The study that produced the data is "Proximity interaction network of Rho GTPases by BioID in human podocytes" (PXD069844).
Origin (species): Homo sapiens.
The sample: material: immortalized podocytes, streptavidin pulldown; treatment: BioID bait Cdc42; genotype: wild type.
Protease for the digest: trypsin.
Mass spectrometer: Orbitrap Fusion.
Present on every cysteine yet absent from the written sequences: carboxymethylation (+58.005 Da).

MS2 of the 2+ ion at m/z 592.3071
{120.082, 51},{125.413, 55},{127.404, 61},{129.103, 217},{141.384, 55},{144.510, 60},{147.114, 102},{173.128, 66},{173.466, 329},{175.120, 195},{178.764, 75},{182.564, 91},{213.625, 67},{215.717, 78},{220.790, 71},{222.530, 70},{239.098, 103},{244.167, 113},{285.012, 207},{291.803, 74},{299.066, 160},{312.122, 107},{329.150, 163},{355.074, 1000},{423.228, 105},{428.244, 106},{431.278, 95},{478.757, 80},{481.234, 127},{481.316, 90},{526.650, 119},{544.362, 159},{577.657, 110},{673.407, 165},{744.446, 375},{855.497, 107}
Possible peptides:
1. (pyro)-QEAQAELQKR	0.99
Mods: cyclisation to pyroglutamate on the N-terminus; Formula: C49H82N16O18; Calculated mass: 1182.5993 Da; Precursor mass error: +0.3 ppm; Matched intensity: 26%; Cleavages seen: 6 of 9; Protein match: Protein diaphanous homolog 2 (DIAPH2, O60879); Residues: 512-521; Species: Homo sapiens
Labelled peaks:
{120.082, 51} [n/a],{125.413, 55} [n/a],{127.404, 61} [n/a],{129.103, 217} [n/a],{141.384, 55} [n/a],{144.510, 60} [n/a],{147.114, 102} [n/a],{173.128, 66} [n/a],{173.466, 329} [n/a],{175.120, 195} [y1],{178.764, 75} [n/a],{182.564, 91} [n/a],{213.625, 67} [n/a],{215.717, 78} [n/a],{220.790, 71} [n/a],{222.530, 70} [n/a],{239.098, 103} [n/a],{244.167, 113} [n/a],{285.012, 207} [n/a],{291.803, 74} [n/a],{299.066, 160} [n/a],{312.122, 107} [b3],{329.150, 163} [int. EAQ],{355.074, 1000} [n/a],{423.228, 105} [n/a],{428.244, 106} [y7-NH3²⁺],{431.278, 95} [y3],{478.757, 80} [n/a],{481.234, 127} [n/a],{481.316, 90} [n/a],{526.650, 119} [n/a],{544.362, 159} [y4],{577.657, 110} [n/a],{673.407, 165} [y5],{744.446, 375} [y6],{855.497, 107} [n/a]